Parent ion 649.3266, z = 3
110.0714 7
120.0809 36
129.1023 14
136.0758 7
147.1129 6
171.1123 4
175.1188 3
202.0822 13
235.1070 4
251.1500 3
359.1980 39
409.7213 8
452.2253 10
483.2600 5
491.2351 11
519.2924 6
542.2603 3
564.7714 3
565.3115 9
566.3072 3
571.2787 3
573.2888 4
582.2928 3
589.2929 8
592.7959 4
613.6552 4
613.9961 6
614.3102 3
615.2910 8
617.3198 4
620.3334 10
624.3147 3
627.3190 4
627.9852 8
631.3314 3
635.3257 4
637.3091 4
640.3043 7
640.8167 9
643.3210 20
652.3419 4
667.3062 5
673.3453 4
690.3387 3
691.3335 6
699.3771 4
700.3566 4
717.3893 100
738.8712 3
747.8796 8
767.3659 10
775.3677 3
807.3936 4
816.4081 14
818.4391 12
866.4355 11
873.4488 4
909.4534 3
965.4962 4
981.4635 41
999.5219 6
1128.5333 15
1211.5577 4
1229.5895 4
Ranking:
  SNIHLSDVDFTPTSREK [near certain, 99%]
Elemental formula: C83H132N24O30
Monoisotopic mass: 1944.9541 Da
Backbone bonds with an ion: 13 of 16
Fragment annotation: 717.3893 -> y6; 981.4635 -> b9; 359.1980 -> y6^2; 120.0809 -> imm. F; 643.3210 -> p-H2O^3; 1128.5333 -> b10; 816.4081 -> y14^2; 129.1023 -> y1-H2O; 202.0822 -> b2; 818.4391 -> y7; 491.2351 -> b9^2; 866.4355 -> b8; 452.2253 -> b4; 767.3659 -> b7; 620.3334 -> y5; 565.3115 -> b5; 615.2910 -> b11^2; 409.7213 -> y7^2; 747.8796 -> y13^2; 110.0714 -> imm. H; 147.1129 -> y1; 691.3335 -> y12^2; 519.2924 -> y4; 483.2600 -> y8^2; 965.4962 -> y8; 1211.5577 -> b11-H2O; 652.3419 -> b6; 807.3936 -> y14-H2O^2; 700.3566 -> y6-NH3; 699.3771 -> y6-H2O; 1229.5895 -> b11; 564.7714 -> b10^2; 251.1500 -> internal IH; 738.8712 -> y13-H2O^2

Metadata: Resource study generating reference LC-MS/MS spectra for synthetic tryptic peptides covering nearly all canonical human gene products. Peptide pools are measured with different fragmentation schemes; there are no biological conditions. Conditions of this sample: run type: standard. The spectra were recorded with HCD fragmentation. Material: synthetic peptides.